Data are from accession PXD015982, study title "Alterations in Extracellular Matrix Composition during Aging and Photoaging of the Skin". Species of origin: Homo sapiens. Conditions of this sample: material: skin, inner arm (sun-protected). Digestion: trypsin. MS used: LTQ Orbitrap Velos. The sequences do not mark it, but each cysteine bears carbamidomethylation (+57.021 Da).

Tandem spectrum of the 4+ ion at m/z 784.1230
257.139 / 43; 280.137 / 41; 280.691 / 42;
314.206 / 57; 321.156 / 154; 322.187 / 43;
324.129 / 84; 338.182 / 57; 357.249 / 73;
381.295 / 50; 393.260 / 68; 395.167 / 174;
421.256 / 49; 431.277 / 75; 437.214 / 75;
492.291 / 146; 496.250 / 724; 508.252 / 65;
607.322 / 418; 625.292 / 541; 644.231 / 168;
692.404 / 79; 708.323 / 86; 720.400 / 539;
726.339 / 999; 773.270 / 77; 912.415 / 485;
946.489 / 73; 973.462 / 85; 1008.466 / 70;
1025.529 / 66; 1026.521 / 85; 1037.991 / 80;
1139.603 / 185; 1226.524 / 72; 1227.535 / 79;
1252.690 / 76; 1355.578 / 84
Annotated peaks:
- internal AHA, 280.137
- y(2)-NH3, 321.156
- internal LAH, 322.187
- internal HAD, 324.129
- y(2), 338.182
- a(4), 393.260
- internal AHAD, 395.167
- b(4), 421.256
- internal HADI, 437.214
- b(5), 492.291
- y(4), 496.250
- b(6), 607.322
- y(5), 625.292
- a(7), 692.404
- y(6)-H2O, 708.323
- b(7), 720.400
- y(6), 726.339
- y(7), 912.415
- b(9), 946.489
- b(18)²⁺, 973.462
- b(19)²⁺, 1037.991
Suggested sequence: VLAHADIPELGSVHFDEDEFWTEGTYR (prob. 90%)
Modified residues: none
Formula: C142H201N35O46
Calculated monoisotopic mass: 3132.4465 Da
Precursor error: +5.2 ppm
Backbone bonds with an ion: 12 of 26
From protein: Matrix metalloproteinase-19 (MMP19, Q99542)
Residues: 176-202
Protein's organism: Homo sapiens